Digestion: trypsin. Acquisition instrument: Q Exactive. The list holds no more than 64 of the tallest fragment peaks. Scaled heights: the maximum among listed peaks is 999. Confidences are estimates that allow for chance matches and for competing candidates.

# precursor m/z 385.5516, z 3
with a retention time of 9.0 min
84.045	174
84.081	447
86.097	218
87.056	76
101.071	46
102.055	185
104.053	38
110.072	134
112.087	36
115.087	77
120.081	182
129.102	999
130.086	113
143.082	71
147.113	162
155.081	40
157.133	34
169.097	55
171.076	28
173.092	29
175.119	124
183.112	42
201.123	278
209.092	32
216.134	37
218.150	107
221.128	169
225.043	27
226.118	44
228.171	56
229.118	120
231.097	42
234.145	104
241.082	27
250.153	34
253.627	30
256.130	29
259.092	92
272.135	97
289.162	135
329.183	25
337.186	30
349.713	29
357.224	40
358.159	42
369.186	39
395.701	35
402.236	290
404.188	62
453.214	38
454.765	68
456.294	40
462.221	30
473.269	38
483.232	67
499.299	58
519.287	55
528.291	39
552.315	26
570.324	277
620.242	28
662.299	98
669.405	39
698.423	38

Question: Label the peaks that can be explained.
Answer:
147.113 → y1 +K
234.145 → y2 +S
402.236 → y4 +PA
473.269 → y5 +A
570.324 → y6 +P
698.423 → y7 +K
349.713 → y7^2
528.291 → y10^2 +EEV
229.118 → b2 +VE
358.159 → b3 +E
129.102 → y1-H2O
130.086 → y1-NH3
216.134 → y2-H2O
552.315 → y6-H2O
454.765 → y9-H2O^2
519.287 → y10-H2O^2
201.123 → a2
256.130 → PAS internal
337.186 → PAPA internal
84.045 → Imm-E-H2O
84.081 → Imm-K-NH3
102.055 → Imm-E

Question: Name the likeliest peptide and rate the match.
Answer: VEEVKPAPASK (confidence 99%)

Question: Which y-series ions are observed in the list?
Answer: y1, y2, y4, y5, y6, y7 and y10.

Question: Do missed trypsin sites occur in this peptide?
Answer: None present.